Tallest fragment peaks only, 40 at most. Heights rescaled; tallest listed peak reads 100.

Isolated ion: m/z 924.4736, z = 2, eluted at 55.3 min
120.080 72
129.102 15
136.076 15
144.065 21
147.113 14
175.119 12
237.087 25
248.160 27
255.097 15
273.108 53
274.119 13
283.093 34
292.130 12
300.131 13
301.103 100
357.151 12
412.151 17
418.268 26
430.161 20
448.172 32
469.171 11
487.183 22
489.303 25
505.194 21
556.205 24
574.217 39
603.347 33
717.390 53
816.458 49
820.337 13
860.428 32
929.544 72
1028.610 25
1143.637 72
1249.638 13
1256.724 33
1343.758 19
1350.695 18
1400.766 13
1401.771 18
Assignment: (+42.01)-EEFGSIDVLVNNAGITK (toss-up, 60%); anything else (toss-up, 40%)
Interpreted peaks: {"imm. F": 120.080, "y1-H2O+": 129.102, "a1+": 144.065, "y1+": 147.113, "y2+": 248.160, "a2+": 273.108, "FGS-H2O internal": 274.119, "b2-H2O+": 283.093, "FGS internal": 292.130, "NNA internal": 300.131, "b2+": 301.103, "NNAG internal": 357.151, "y4+": 418.268, "b3-H2O+": 430.161, "b3+": 448.172, "b4-H2O+": 487.183, "y5+": 489.303, "b4+": 505.194, "b5-H2O+": 574.217, "y6+": 603.347, "y7+": 717.390, "y8+": 816.458, "b7+": 820.337, "y9+": 929.544, "y10+": 1028.610, "y11+": 1143.637, "y12+": 1256.724, "y13+": 1343.758, "y14+": 1400.766, "y14+ iso1": 1401.771}

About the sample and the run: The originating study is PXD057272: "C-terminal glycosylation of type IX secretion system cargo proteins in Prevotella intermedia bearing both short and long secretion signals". Source organism: Prevotella intermedia ATCC 25611 = DSM 20706. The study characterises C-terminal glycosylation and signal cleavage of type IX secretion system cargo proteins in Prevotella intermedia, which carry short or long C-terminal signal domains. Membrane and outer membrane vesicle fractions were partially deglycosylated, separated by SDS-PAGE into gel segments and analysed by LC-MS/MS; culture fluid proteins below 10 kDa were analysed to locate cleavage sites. Sample conditions: strain: ATCC 25611; medium: brain-heart infusion and tryptic soy broth with hemin, vitamin K and cysteine; time: 24 h growth. The protein sample was treated with trypsin for digestion. Spectra from Orbitrap Fusion Lumos.